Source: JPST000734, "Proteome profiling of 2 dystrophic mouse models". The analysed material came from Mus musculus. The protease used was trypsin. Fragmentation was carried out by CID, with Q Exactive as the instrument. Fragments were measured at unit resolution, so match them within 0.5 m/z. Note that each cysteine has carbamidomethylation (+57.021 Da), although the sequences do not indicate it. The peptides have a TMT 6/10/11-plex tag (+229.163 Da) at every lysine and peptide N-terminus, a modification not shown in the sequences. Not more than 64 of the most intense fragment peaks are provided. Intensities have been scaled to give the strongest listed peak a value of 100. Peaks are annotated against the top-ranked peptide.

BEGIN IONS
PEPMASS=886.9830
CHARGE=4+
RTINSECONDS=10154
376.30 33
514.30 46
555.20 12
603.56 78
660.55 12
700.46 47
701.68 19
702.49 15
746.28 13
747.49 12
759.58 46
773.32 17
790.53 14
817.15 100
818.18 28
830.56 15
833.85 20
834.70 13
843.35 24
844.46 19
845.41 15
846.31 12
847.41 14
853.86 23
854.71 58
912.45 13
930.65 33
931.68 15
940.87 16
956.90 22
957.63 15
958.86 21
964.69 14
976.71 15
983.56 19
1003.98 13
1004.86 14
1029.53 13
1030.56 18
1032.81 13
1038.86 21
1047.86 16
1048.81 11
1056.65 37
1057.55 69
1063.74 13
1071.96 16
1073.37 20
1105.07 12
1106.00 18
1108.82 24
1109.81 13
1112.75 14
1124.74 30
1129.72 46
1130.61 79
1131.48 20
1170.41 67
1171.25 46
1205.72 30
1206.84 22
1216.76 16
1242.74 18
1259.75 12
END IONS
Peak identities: y1 376.30; y6^2+ 603.56; b6 746.28; b11^2+ 759.58; b12^2+ 817.15; b14^2+ 930.65; y12^2+ 956.90; b15^2+ 1003.98; y22^3+ 1029.53; b16^2+ 1047.86; b23^3+ 1057.55; y14^2+ 1071.96; y5 1108.82; y5 M+1 1109.81; b18^2+ 1170.41; y6 1205.72; y6 M+1 1206.84
Match: TEGGATVTVKDDQVFSMN(+0.98)PPKYDK
Reliability: 80%
Other contenders: TEGGATVTVKDDQVFSMNPPKYDK picked at isotope +1 [10%]
Taxon: Mus musculus